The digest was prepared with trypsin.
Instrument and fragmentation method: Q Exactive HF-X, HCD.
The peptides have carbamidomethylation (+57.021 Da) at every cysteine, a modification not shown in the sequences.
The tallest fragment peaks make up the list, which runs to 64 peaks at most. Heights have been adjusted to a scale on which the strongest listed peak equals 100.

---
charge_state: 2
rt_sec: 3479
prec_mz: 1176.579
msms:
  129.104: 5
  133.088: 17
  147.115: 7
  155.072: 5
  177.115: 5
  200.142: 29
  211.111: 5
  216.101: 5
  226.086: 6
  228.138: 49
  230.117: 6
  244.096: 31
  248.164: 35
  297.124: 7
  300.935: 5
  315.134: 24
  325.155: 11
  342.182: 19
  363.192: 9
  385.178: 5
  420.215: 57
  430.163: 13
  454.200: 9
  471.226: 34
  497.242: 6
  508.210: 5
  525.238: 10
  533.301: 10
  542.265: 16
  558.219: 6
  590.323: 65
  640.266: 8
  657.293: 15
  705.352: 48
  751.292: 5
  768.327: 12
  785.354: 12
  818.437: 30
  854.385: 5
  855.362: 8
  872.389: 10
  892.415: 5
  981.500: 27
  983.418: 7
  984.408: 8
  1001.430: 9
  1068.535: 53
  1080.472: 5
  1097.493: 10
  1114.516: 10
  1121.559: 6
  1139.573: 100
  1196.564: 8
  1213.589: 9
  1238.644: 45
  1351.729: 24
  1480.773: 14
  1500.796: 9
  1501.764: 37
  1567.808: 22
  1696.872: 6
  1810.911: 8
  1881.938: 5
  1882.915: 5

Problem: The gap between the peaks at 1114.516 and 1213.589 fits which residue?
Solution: The gap amounts to 99.073; the matching residue is valine (V) at residue mass 99.068.

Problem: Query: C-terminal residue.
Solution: It is lysine (K).

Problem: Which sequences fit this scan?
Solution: {"NLNEADQSELVASYIDGLGDTK": "confident, 99%"}

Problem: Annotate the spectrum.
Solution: y(1) 147.115 | y(2) 248.164 | y(3) 363.192 | y(4) 420.215 | y(5) 533.301 | y(6) 590.323 | y(7) 705.352 | y(8) 818.437 | y(9) 981.500 | y(10) 1068.535 | y(11) 1139.573 | y(12) 1238.644 | y(13) 1351.729 | y(14) 1480.773 | y(15) 1567.808 | y(17) 1810.911 | y(18) 1881.938 | b(2) 228.138 | b(3) 342.182 | b(4) 471.226 | b(5) 542.265 | b(6) 657.293 | b(7) 785.354 | b(8) 872.389 | b(9) 1001.430 | b(10) 1114.516 | b(11) 1213.589 | y(1)-H2O 129.104 | y(11)-H2O 1121.559 | b(2)-NH3 211.111 | b(3)-NH3 325.155 | b(4)-NH3 454.200 | b(5)-NH3 525.238 | b(6)-NH3 640.266 | b(7)-NH3 768.327 | b(8)-NH3 855.362 | b(9)-H2O 983.418 | b(9)-NH3 984.408 | b(10)-NH3 1097.493 | b(11)-NH3 1196.564 | a(2) 200.142 | QS internal 216.101 | NE-H2O internal 226.086 | NE internal 244.096 | NEA-H2O internal 297.124 | NEA internal 315.134 | NEAD internal 430.163

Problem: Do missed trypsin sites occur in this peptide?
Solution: No missed sites.

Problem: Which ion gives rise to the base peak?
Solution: The ion y(11) accounts for m/z 1139.573: the last 11 residues (ASYIDGLGDTK), charge 1+.

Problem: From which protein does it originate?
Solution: ATP synthase subunit b (atpF, A0A2X0QP91, Brochothrix thermosphacta), residues 151 to 172.

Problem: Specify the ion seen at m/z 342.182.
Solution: Assignment for m/z 342.182: b(3), i.e. the first 3 residues (NLN), charge 1+.